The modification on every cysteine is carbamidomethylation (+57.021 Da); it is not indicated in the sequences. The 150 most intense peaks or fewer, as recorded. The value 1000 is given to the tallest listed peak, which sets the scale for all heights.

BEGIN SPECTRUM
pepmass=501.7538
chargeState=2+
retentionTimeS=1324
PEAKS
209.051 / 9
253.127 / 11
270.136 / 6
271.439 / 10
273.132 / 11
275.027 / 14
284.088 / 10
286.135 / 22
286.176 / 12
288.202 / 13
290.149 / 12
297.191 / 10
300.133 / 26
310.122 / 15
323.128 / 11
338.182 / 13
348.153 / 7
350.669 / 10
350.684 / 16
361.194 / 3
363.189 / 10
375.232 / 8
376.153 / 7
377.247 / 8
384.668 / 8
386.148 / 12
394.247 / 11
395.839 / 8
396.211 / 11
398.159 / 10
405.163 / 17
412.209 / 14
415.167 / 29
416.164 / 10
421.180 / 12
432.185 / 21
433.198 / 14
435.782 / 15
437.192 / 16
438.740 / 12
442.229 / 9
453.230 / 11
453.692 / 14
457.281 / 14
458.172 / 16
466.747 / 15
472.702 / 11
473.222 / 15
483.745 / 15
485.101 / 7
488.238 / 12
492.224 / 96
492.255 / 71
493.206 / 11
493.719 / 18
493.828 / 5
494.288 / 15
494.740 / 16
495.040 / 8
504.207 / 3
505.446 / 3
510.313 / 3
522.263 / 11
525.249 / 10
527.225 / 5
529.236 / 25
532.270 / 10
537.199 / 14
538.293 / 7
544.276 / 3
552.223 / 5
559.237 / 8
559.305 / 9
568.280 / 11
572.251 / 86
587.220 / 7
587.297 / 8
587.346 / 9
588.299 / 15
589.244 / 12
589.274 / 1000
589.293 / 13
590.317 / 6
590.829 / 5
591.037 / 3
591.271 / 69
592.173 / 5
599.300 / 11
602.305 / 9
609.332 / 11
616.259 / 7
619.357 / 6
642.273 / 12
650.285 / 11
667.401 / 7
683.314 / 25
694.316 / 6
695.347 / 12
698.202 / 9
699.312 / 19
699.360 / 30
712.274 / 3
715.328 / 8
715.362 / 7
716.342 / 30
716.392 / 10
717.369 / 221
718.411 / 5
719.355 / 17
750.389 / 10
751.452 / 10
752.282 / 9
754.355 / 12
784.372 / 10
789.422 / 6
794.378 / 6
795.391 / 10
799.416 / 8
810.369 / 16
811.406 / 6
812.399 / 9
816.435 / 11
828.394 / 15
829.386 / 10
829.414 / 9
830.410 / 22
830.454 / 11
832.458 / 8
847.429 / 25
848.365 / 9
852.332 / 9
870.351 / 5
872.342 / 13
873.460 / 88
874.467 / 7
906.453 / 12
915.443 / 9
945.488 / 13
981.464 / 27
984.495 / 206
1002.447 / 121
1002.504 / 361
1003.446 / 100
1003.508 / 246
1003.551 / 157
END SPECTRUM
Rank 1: EGVKPAMDR
Conf.: confident, 99%
Mods: none | Theoretical neutral mass: 1001.4964 Da | Precursor mass error: -3.4 ppm | Explained intensity: 52% | Bond coverage: 8 of 8 | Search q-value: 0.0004 | Source protein: Large ribosomal subunit protein bL25 (rplY, B8GZU9) | Protein positions: 167-175 | Cleavage: one end was not made by the enzyme | Stretches of unproven order: none
What each peak is: 589.274 [y5]; 1002.504 [p]; 1003.508 [p 13C]; 717.369 [y6]; 492.224 [y4]; 873.460 [y8]; 572.251 [y5-NH3]; 699.360 [y6-H2O]; 286.135 [b3]; 810.369 [b8-H2O]; 828.394 [b8]; 290.149 [y2]; 421.180 [y3]; 695.347 [b7-H2O]; 816.435 [y7]; 350.669 [y6-NH3^2]; 297.191 [internal KPA]; 799.416 [y7-NH3]; 874.467 [y8 13C]

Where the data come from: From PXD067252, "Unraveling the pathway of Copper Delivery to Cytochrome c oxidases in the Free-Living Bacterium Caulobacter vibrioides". The analysed material came from Caulobacter vibrioides NA1000. Sample conditions: strain: NA1000; material: whole cells. Digest: trypsin. The mass spectrometer was timsTOF Pro.